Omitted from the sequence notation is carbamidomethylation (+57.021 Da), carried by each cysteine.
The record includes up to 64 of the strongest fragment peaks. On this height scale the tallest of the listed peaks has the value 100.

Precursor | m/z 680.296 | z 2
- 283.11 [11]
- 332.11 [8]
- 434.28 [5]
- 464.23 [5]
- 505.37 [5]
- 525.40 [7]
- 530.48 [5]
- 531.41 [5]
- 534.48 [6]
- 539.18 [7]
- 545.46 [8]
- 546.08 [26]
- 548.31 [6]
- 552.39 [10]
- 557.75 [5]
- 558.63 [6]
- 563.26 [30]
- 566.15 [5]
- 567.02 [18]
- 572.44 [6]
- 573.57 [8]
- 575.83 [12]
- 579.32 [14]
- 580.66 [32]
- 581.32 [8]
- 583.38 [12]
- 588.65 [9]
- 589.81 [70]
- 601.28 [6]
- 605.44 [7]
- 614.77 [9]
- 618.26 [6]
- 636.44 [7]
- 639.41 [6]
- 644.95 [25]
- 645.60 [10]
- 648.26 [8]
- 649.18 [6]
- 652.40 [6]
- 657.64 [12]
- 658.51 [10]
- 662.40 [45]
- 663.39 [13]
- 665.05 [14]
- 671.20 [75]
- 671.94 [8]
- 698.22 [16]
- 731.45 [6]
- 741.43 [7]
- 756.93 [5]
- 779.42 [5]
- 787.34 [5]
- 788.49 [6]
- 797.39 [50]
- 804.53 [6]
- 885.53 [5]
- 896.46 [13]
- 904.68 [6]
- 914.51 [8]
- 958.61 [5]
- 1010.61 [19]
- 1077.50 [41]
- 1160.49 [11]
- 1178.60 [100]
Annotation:
y2: 283.11
b3-H2O: 332.11
b4: 464.23
b5: 563.26
y9^2: 579.32
y4: 583.38
b10^2: 589.81
b6: 662.40
b6 13C: 663.39
prec-H2O^2: 671.20
y5: 698.22
y6-H2O: 779.42
y6: 797.39
y7: 896.46
b8: 914.51
y8: 1010.61
b9: 1077.50
b10-H2O: 1160.49
b10: 1178.60
Best match: DSFNVVDHYTY 99%
Formula: C62H82N14O21
Explained intensity: 58%
Bonds covered: 9 of 10
Protein: Transketolase (tkt, P45694)
Neutral mass: 1358.577 Da
Peptide ends: one end was not made by the enzyme

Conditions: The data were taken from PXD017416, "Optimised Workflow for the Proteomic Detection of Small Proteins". The sample material stems from Bacillus subtilis subsp. subtilis str. 168. The sample: strain: 168 trp+; material: cells; extract: trypsin digest; method: LTQ Orbitrap Elite, CID. Digestion: trypsin. Fragmentation used: CID. Fragment m/z values are accurate only to about 0.5.